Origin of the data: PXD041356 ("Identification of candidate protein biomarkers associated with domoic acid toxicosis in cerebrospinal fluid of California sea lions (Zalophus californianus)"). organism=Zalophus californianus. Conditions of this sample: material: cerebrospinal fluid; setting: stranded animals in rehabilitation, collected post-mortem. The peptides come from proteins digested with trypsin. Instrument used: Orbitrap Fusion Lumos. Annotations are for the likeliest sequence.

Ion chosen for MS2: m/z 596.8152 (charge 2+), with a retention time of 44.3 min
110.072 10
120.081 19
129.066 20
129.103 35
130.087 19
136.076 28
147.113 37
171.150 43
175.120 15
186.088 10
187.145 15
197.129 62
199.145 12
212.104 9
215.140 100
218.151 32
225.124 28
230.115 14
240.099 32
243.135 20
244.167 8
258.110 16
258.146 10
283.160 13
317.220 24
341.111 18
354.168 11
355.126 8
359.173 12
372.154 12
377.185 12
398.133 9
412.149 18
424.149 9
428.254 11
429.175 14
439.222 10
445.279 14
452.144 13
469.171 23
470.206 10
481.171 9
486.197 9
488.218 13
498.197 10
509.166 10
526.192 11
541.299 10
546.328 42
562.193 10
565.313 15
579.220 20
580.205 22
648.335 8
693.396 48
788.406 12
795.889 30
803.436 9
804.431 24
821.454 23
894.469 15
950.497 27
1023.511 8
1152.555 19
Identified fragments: 120.08: imm(F); 129.10: y1-H2O; 130.09: y1-NH3; 147.11: y1; 215.14: a2; 218.15: y2; 225.12: b2-H2O; 243.14: b2; 317.22: y3; 354.17: b3-H2O; 359.17: internal QFT-H2O; 377.19: internal QFT; 428.25: y4-NH3; 445.28: y4; 546.33: y5; 693.40: y6; 804.43: y7-NH3; 821.45: y7; 950.50: y8
First choice: ELEQFTQVAK
Match confidence: 99%
PTMs: none | Mass error: +1.9 ppm | Cleavages seen: 8 of 9 | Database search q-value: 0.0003 | From protein: NADH dehydrogenase [ubiquinone] 1 beta subcomplex subunit 10 (NDUFB10, A0A6J2ES42) | Protein positions: 128-137 | Protein's organism: Zalophus californianus | Order not fixed by the main ion series: E1-L2